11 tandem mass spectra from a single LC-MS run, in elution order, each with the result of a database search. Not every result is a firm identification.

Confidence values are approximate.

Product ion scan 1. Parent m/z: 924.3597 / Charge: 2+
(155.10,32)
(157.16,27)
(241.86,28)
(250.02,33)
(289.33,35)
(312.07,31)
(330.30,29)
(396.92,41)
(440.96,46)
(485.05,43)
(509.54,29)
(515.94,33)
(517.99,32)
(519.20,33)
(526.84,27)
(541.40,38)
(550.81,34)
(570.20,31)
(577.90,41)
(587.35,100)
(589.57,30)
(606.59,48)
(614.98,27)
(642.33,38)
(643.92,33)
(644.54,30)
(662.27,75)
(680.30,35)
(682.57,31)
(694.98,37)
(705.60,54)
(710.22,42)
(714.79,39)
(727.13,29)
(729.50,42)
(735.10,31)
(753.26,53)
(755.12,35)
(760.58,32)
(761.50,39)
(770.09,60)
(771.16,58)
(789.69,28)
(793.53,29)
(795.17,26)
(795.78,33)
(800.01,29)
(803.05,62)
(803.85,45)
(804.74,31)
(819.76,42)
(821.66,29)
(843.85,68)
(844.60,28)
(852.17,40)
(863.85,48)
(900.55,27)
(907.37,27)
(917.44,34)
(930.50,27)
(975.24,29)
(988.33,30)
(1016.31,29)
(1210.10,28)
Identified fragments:
157.16	y1-18
241.86	b3
289.33	y2
541.40	b6
587.35	y5
755.12	y14(2+)
988.33	y8
Candidates, best first: {"SGPPSDSSSGSM[+15.9949]S[+79.9663]PNSNR selected as M+1": "weak, 45%", "SGPPSDSSSGS[+79.9663]M[+15.9949]SPNSNR selected as M+1": "very weak, 10%", "SGPPSDSS[+79.9663]SGSM[+15.9949]SPNSNR selected as M+1": "very weak, 5%"}
The site of the modification is ambiguous.
Measured neutral mass: 1846.705 Da (M+1 peak)

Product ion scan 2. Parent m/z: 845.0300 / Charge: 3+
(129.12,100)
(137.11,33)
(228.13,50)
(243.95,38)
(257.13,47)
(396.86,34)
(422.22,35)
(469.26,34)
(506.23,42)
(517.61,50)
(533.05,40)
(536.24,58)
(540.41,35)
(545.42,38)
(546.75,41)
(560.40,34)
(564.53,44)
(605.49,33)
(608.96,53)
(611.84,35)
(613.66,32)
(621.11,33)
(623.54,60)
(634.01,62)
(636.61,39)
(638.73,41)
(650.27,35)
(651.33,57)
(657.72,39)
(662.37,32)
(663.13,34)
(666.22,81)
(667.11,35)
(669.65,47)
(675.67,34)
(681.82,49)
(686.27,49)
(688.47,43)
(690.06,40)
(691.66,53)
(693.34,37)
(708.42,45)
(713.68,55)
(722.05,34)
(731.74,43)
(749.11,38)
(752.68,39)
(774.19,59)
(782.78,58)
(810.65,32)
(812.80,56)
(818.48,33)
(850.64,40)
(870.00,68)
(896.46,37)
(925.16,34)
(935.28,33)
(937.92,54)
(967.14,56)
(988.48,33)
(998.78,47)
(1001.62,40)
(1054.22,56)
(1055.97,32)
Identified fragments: none made
Candidates, best first: unknown
Measured neutral mass: 2532.068 Da

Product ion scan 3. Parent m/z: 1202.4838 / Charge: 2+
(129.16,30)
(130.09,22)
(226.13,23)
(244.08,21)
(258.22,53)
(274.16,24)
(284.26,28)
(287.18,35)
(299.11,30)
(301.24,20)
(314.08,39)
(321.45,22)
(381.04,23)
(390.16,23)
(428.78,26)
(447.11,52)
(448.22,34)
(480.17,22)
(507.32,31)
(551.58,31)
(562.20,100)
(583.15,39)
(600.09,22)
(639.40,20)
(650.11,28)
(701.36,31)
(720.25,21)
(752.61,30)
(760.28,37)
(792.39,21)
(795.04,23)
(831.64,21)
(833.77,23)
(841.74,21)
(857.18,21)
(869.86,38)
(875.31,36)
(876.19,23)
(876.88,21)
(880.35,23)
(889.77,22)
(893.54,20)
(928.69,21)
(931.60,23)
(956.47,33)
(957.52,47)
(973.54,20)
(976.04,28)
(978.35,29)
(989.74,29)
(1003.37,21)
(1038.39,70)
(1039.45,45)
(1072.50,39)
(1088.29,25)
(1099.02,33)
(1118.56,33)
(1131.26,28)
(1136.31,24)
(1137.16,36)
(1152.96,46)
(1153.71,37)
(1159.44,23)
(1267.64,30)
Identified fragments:
129.16	y1-18
258.22	y2-18
287.18	b3
390.16	y3
447.11	y4
562.20	y5
701.36	b7
760.28	y7-98
875.31	y8-98
876.19	y8-98+i
893.54	y15-18(2+)
1038.39	y9-98
1136.31	y9
1152.96	prec-98(2+)
1267.64	b12
Candidates, best first: {"TANANQTHSNIDYDT[+79.9663]DDGNEK selected as M+1": "very strong, 98%"}
Calculated monoisotopic mass: 2401.9296 Da
Protein: Bud site selection protein 22 (BUD22, Q04347)
Measured neutral mass: 2402.953 Da (M+1 peak)

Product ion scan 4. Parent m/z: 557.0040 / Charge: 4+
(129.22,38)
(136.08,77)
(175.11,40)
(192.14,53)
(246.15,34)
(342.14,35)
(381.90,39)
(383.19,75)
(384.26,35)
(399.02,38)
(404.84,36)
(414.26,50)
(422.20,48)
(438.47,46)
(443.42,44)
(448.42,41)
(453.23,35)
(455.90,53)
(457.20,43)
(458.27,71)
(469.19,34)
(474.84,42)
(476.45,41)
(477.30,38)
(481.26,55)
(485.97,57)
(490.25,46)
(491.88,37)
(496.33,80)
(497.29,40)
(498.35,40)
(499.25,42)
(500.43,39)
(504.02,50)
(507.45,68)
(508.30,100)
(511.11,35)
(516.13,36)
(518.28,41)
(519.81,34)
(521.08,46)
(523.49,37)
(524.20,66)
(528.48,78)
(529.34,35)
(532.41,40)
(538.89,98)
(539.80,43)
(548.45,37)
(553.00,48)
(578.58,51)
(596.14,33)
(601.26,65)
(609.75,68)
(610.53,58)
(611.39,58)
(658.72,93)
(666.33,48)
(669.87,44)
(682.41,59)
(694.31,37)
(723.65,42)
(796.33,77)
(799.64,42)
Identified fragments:
175.11	y1
246.15	y2
383.19	y3
496.33	y4
601.26	b10(2+)
611.39	y5
658.72	b11(2+)
682.41	y6
796.33	y7
Candidates, best first: {"RTSSTSSHY[+79.9663]NN[+0.9840]INADLHAR": "weak, 50%", "RTSSTSSHY[+79.9663]N[+0.9840]NINADLHAR": "very weak, 30%", "RTSSTSSHY[+79.9663]NNIN[+0.9840]ADLHAR": "very weak, 5%"}
Protein: MAP kinase kinase PBS2 (PBS2, P08018)
Measured neutral mass: 2223.987 Da

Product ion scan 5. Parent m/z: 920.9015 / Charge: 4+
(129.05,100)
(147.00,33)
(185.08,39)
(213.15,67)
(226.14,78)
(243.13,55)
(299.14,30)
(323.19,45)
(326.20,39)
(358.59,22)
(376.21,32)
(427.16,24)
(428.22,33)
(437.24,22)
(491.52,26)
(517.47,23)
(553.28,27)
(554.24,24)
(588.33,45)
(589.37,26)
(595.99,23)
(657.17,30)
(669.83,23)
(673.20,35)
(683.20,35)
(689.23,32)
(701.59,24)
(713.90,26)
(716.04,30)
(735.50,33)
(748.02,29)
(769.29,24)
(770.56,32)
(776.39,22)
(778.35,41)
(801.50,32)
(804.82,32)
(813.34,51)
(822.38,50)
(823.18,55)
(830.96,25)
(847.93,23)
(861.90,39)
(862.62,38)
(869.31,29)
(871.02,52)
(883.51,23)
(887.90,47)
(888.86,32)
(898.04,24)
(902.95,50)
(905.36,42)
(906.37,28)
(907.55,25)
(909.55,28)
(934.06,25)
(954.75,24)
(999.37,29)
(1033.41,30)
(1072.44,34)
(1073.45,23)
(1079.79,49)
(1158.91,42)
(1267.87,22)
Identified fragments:
129.05	y1-18
147.00	y1
185.08	b2-18
376.21	y3
427.16	b4-18
517.47	y9(2+)
588.33	y5
657.17	b6
689.23	y6
701.59	b18(3+)
776.39	y7
869.31	b8
905.36	y8
906.37	y8+i
1033.41	y9
Candidates, best first: {"SDNKPDIVEEETEENKEDDSNNDKESTPDNDK selected as M+1": "strong, 85%"}
Calculated monoisotopic mass: 3678.5413 Da
Protein: Serine/threonine-protein kinase HRK1 (HRK1, Q08732)
Measured neutral mass: 3679.577 Da (M+1 peak)

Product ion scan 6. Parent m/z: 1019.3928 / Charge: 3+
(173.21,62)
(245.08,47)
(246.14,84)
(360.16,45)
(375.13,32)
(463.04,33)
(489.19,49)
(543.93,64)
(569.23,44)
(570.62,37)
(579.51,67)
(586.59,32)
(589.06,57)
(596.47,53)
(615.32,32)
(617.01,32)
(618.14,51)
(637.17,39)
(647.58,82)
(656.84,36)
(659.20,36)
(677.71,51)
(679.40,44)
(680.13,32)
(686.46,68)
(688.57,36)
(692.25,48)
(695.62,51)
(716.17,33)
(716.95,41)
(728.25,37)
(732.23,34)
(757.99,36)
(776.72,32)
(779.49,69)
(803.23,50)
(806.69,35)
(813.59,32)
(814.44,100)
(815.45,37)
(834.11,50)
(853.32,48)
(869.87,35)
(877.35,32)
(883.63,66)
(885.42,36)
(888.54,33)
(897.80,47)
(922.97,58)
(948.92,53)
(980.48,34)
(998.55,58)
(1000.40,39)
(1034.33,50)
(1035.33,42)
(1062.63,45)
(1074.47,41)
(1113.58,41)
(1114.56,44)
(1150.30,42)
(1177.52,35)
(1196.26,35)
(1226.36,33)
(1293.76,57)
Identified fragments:
246.14	y2
375.13	y3
618.14	y5
814.44	y7
815.45	y7+i
922.97	b16(2+)
980.48	b17(2+)
1113.58	y10-98
Candidates, best first: {"ES[+79.9663]VHNHSDGDDVDIPM[+15.9949]DDS[+79.9663]PVNEEAR selected as M+1": "weak, 60%", "ESVHNHS[+79.9663]DGDDVDIPM[+15.9949]DDS[+79.9663]PVNEEAR selected as M+1": "very weak, 35%"}
The site of the modification is ambiguous.
Protein: Serine/arginine (SR)-type shuttling mRNA binding protein HRB1 (HRB1, P38922)
Measured neutral mass: 3055.157 Da (M+1 peak)

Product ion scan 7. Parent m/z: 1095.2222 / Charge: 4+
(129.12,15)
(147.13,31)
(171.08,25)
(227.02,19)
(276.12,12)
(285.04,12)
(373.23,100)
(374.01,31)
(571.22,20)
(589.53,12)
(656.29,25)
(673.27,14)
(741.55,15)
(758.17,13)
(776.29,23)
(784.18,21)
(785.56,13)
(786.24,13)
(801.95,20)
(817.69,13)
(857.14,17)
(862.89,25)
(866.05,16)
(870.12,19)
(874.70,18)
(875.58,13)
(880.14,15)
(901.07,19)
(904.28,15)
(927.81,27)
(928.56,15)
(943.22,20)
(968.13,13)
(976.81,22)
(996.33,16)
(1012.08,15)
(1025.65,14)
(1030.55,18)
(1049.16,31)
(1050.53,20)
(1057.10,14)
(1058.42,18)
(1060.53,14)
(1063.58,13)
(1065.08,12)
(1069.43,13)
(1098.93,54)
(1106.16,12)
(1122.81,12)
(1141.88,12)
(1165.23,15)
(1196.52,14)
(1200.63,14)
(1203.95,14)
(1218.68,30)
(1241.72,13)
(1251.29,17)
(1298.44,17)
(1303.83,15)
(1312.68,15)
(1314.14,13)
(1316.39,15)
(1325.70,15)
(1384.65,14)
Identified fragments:
129.12	y1-18
147.13	y1
171.08	b2
276.12	y2
373.23	y3
656.29	y6-17
673.27	y6
1049.16	y19(2+)
1050.53	b10
1058.42	y9
1098.93	y20(2+)
1218.68	y22-18(2+)
Candidates, best first: {"IGSS[+79.9663]ADVIRADDDVSNNDEEVEN[+0.9840]GLDHGNSNDRNNADPEK": "weak, 55%", "IGSS[+79.9663]ADVIRADDDVSNNDEEVENGLDHGNSN[+0.9840]DRNNADPEK": "very weak, 10%", "IGSS[+79.9663]ADVIRADDDVSNN[+0.9840]DEEVENGLDHGNSNDRNNADPEK": "very weak, 5%"}
Measured neutral mass: 4376.860 Da

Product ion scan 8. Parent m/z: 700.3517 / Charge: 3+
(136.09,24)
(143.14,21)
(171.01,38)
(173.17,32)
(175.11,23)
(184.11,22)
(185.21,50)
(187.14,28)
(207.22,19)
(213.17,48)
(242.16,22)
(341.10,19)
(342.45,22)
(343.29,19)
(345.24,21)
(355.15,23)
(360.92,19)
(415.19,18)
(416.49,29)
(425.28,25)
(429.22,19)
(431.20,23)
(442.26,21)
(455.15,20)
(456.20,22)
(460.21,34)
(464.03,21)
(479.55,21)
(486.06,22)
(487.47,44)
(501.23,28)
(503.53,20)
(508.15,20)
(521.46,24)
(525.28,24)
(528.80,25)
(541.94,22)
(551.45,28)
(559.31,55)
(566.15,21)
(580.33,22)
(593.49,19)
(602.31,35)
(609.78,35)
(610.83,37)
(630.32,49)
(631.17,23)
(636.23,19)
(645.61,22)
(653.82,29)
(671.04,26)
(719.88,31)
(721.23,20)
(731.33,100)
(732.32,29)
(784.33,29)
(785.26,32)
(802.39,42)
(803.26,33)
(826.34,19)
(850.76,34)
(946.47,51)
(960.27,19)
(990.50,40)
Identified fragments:
143.14	a2
171.01	b2
175.11	y1
345.24	a4
355.15	b4-18
460.21	y4
525.28	b6-18
559.31	y5
630.32	y6
631.17	y6+i
731.33	y7
732.32	y7+i
802.39	y8
990.50	y10
Candidates, best first: {"VATTAVS[+79.9663]PSTISTATAVNNGR selected as M+1": "weak, 40%", "VATTAVSPS[+79.9663]TISTATAVNNGR selected as M+1": "very weak, 20%", "VATTAVSPST[+79.9663]ISTATAVNNGR selected as M+1": "very weak, 10%", "VATT[+79.9663]AVSPSTISTATAVNNGR selected as M+1": "very weak, 10%"}
The site of the modification is ambiguous.
Measured neutral mass: 2098.033 Da (M+1 peak)

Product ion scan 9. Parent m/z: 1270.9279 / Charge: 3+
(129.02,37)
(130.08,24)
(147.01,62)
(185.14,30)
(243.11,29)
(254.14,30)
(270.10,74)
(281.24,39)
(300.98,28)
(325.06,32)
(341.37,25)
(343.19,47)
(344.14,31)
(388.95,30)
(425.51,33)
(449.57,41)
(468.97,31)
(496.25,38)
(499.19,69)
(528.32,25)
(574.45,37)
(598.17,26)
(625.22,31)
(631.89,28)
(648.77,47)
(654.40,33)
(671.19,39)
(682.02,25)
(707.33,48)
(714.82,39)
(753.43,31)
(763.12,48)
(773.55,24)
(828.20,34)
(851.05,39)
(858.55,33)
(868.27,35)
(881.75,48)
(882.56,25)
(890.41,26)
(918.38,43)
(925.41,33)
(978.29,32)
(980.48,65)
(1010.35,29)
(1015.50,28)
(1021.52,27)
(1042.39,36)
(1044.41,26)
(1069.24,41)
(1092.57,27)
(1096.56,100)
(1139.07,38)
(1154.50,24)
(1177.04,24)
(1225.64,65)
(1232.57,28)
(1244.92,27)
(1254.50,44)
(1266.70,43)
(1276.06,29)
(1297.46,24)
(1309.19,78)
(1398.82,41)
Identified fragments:
129.02	a1 or y1-18
147.01	y1
343.19	b3
499.19	b9(2+)
528.32	b5
625.22	b6
648.77	b12(2+)
753.43	b7
868.27	b8
1096.56	b10
1177.04	b22-18(2+)
1225.64	b11
Candidates, best first: {"RADQGPQDEVEATQMNDLTSAIS[+79.9663]PSSRQAQELEK selected as M+1": "weak, 40%", "RADQGPQDEVEATQMNDLTSAISPSS[+79.9663]RQAQELEK selected as M+1": "very weak, 20%", "RADQGPQDEVEATQMNDLTSAISPS[+79.9663]SRQAQELEK selected as M+1": "very weak, 15%", "RADQGPQDEVEATQMNDLTS[+79.9663]AISPSSRQAQELEK selected as M+1": "very weak, 5%"}
The site of the modification is ambiguous.
Measured neutral mass: 3809.762 Da (M+1 peak)

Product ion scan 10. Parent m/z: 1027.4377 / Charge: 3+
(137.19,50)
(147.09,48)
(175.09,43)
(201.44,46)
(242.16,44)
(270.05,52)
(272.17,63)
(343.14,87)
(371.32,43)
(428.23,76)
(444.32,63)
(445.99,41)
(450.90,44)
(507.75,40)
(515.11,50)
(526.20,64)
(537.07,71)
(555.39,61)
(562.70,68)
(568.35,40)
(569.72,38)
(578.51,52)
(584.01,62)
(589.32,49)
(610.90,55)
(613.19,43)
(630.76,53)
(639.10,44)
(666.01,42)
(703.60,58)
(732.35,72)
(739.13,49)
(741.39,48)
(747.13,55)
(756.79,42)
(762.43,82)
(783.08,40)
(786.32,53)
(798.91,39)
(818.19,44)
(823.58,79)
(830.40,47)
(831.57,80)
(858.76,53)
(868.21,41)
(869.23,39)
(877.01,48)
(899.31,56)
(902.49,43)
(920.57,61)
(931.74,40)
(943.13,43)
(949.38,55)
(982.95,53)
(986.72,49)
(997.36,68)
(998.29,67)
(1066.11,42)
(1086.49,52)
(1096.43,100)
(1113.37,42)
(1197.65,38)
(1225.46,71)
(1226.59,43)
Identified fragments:
175.09	y1
343.14	b3
526.20	y4
613.19	y5
786.32	y8-98
997.36	b9
1096.43	b10
1225.46	b11
1226.59	b11+i
Candidates, best first: {"RADQGPQDEVEATQM[+15.9949]NDLT[+79.9663]SAISPSS[+79.9663]R selected as M+1": "very weak, 15%", "RADQGPQDEVEATQM[+15.9949]NDLT[+79.9663]SAIS[+79.9663]PSSR selected as M+1": "very weak, 15%", "RADQGPQDEVEATQM[+15.9949]NDLT[+79.9663]SAISPS[+79.9663]SR selected as M+1": "very weak, 10%", "RADQGPQDEVEAT[+79.9663]QM[+15.9949]NDLTSAISPSS[+79.9663]R selected as M+1": "very weak, 10%"}
The site of the modification is ambiguous.
Measured neutral mass: 3079.291 Da (M+1 peak)

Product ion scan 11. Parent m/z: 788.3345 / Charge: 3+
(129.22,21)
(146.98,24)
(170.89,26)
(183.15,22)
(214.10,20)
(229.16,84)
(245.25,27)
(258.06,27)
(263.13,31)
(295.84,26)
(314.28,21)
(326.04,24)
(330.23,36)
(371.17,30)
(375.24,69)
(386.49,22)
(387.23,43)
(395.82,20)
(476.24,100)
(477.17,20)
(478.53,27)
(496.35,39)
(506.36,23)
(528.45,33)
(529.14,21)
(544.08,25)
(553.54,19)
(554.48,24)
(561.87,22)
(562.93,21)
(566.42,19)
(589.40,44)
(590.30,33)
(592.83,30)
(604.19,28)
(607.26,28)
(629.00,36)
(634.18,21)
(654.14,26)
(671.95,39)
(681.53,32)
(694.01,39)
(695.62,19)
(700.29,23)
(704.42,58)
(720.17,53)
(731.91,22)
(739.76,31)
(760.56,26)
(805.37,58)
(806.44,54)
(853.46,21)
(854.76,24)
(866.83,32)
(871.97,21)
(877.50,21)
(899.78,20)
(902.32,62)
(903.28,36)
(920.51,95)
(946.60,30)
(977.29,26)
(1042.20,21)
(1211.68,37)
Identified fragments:
229.16	b2
330.23	b3
375.24	y3
476.24	y4
477.17	y4+i
589.40	y5
704.42	y6
805.37	y7
920.51	y8
Candidates, best first: {"IDTPC[+57.0215]ES[+79.9663]EDSDLDTDLTSIR selected as M+1": "weak, 40%", "IDTPC[+57.0215]ESEDS[+79.9663]DLDTDLTSIR selected as M+1": "weak, 40%", "IDT[+79.9663]PC[+57.0215]ESEDSDLDTDLTSIR selected as M+1": "very weak, 5%"}
The site of the modification is ambiguous.
Protein: Vacuolar cation-chloride cotransporter 1 (VHC1, P38329)
Measured neutral mass: 2361.982 Da (M+1 peak)

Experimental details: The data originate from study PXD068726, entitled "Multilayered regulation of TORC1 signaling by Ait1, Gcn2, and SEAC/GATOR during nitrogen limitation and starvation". Sampled organism(s): Saccharomyces cerevisiae. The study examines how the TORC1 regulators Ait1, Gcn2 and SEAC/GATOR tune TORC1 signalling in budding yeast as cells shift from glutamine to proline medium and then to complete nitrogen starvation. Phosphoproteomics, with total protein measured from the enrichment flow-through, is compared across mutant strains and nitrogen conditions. Protease used: trypsin. These spectra were measured on Orbitrap Fusion Lumos. Expect fragment mass errors of up to 0.5 m/z.